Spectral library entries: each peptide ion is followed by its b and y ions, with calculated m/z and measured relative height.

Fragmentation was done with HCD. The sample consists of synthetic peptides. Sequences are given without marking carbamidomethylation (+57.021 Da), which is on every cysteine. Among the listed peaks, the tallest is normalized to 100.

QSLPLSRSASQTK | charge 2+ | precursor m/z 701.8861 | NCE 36
1274.706 [7] y(12)
1256.659 [4] b(12)
1187.674 [10] y(11)
1155.612 [7] b(11)
1074.590 [100] y(10)
1027.553 [5] b(10)
977.537 [9] y(9)
940.521 [4] b(9)
864.453 [7] y(8)
777.421 [2] y(7)
637.857 [2] y(12)++
628.833 [2] b(12)++
621.320 [2] y(6)
594.341 [8] y(11)++
537.799 [31] y(10)++
463.251 [5] y(4)
329.182 [19] b(3)
248.160 [19] y(2)
216.098 [30] b(2)
147.113 [14] y(1)

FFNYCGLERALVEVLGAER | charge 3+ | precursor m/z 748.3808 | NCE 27
1599.762 [1] b(13)
1371.651 [3] b(11)
1258.567 [2] b(10)
1056.605 [1] y(10)
1048.533 [13] y(18)++
985.568 [3] y(9)
974.999 [100] y(17)++
917.978 [37] y(16)++
872.484 [17] y(8)
849.919 [1] b(14)++
836.446 [48] y(15)++
800.385 [5] b(13)++
773.415 [19] y(7)
756.431 [27] y(14)++
735.864 [3] b(12)++
727.920 [2] y(13)++
686.329 [3] b(11)++
671.378 [7] y(12)++
644.373 [11] y(6)
629.787 [8] b(10)++
606.857 [5] y(11)++
594.269 [3] b(9)++
572.250 [4] b(4)
545.304 [15] y(5)
432.220 [20] y(4)
409.187 [10] b(3)
375.199 [2] y(3)
304.162 [2] y(2)
295.144 [17] b(2)
273.156 [1] y(5)++
175.119 [6] y(1)

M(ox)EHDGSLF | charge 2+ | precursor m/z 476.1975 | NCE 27
786.309 [38] b(7)
673.225 [43] b(6)
586.193 [5] b(5)
529.171 [4] b(4)
414.144 [4] b(3)
393.658 [2] b(7)++
337.116 [3] b(6)++
279.170 [11] y(2)
166.086 [100] y(1)

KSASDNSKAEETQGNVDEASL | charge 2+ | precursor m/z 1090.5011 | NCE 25
1433.650 [1] b(14)
1376.629 [6] b(13)
1362.602 [2] y(13)
1291.565 [3] y(12)
1248.570 [7] b(12)
1162.522 [6] y(11)
1147.523 [16] b(11)
1033.480 [14] y(10)
1026.454 [11] y(20)++
1024.954 [69] b(20)++
1018.480 [15] b(10)
982.938 [3] y(19)++
981.438 [100] b(19)++
945.919 [60] b(18)++
932.432 [11] y(9)
889.437 [11] b(9)
881.398 [63] b(17)++
823.884 [33] b(16)++
818.400 [18] b(8)
804.373 [13] y(8)
774.350 [6] b(15)++
747.352 [3] y(7)
690.305 [6] b(7)
688.818 [1] b(13)++
633.309 [5] y(6)
603.273 [5] b(6)
534.241 [6] y(5)
489.230 [24] b(5)
419.214 [4] y(4)
374.203 [2] b(4)
290.171 [2] y(3)
287.171 [4] b(3)
219.134 [4] y(2)
216.134 [2] b(2)

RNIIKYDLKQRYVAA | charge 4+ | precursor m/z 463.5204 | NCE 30
903.505 [10] b(7)
835.478 [6] y(7)
788.478 [8] b(6)
707.383 [24] y(6)
677.878 [33] y(11)++
625.414 [18] b(5)
613.830 [21] y(10)++
588.009 [45] b(14)+++
572.846 [7] b(9)++
564.330 [56] b(13)+++
532.298 [5] y(9)++
531.307 [25] b(12)+++
508.798 [9] b(8)++
497.319 [48] b(4)
476.953 [12] b(11)+++
474.785 [35] y(8)++
452.256 [100] b(7)++
418.243 [9] y(7)++
394.742 [19] b(6)++
384.235 [65] b(3)
271.151 [15] b(2)
161.092 [25] y(2)

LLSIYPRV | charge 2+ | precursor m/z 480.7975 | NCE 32
847.504 [11] y(7)
734.420 [100] y(6)
647.388 [13] y(5)
534.303 [28] y(4)
371.240 [13] y(3)
314.207 [4] b(3)
267.655 [1] y(4)++
227.175 [15] b(2)
118.086 [2] y(1)

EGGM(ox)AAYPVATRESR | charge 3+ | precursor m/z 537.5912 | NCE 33
915.501 [2] y(8)
818.448 [1] y(7)
741.362 [3] y(14)++
719.379 [1] y(6)
712.851 [3] y(13)++
684.340 [4] y(12)++
610.823 [100] y(11)++
575.304 [87] y(10)++
539.786 [76] y(9)++
458.254 [66] y(8)++
409.728 [2] y(7)++
391.128 [1] b(4)
360.193 [3] y(6)++
262.151 [18] y(2)
244.093 [3] b(3)
187.071 [1] b(2)
175.119 [3] y(1)

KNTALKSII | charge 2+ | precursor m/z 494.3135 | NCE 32
859.525 [44] y(8)
856.525 [16] b(8)
745.482 [28] y(7)
743.441 [56] b(7)
656.409 [81] b(6)
644.434 [22] y(6)
573.397 [25] y(5)
528.314 [100] b(5)
460.313 [62] y(4)
428.766 [47] b(8)++
372.224 [44] b(7)++
344.193 [16] b(3)
332.218 [6] y(3)
245.186 [41] y(2)
243.145 [41] b(2)
132.102 [56] y(1)